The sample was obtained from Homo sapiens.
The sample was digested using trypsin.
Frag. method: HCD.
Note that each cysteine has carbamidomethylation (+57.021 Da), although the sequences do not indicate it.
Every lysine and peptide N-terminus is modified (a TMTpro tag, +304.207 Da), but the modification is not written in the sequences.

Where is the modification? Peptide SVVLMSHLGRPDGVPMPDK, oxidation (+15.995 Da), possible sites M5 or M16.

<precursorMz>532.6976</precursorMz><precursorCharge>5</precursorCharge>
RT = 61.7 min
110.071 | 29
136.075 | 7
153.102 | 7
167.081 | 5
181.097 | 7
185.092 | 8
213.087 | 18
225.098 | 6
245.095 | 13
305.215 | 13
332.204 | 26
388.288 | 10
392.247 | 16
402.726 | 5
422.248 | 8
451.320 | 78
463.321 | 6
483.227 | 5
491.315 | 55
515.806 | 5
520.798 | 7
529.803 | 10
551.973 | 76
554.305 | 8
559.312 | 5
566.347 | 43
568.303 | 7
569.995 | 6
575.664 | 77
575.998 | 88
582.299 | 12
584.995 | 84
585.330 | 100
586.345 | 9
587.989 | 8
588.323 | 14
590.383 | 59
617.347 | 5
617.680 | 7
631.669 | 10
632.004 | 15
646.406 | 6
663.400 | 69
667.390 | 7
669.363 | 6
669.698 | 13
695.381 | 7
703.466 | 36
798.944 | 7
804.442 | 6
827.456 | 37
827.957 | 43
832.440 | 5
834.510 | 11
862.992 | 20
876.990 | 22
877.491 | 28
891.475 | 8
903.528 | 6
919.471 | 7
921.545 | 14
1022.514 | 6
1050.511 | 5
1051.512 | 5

The modification must be on M16, not on M5, to fit b13+++ at 551.973, b14+++ at 584.995 and b13++ at 827.456. So it is M16: SVVLMSHLGRPDGVPM(ox)PDK.

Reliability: 99%
What each peak is: 451.320 -> y1 +K, 566.347 -> y2 +D, 663.400 -> y3 +P, 332.204 -> y3++, 392.247 -> b1 +S, 491.315 -> b2 +V, 590.383 -> b3 +V, 703.466 -> b4 +L, 834.510 -> b5 +M, 921.545 -> b6 +S, 529.803 -> b7++ +H, 586.345 -> b8++ +L, 798.944 -> b12++, 827.456 -> b13++ +G, 551.973 -> b13+++, 876.990 -> b14++ +V, 584.995 -> b14+++, 617.347 -> b15+++ +P, 903.528 -> b6-H2O, 520.798 -> b7-H2O++, 463.321 -> a2, 185.092 -> internal-PD-CO, 213.087 -> internal-PD, 225.098 -> internal-SH, 245.095 -> internal-PM(ox), 110.071 -> immonium H, 305.215 -> whole tag, 585.330 -> b14+++ 13C, 617.680 -> b15+++ 13C, 827.957 -> b13++ 13C, 877.491 -> b14++ 13C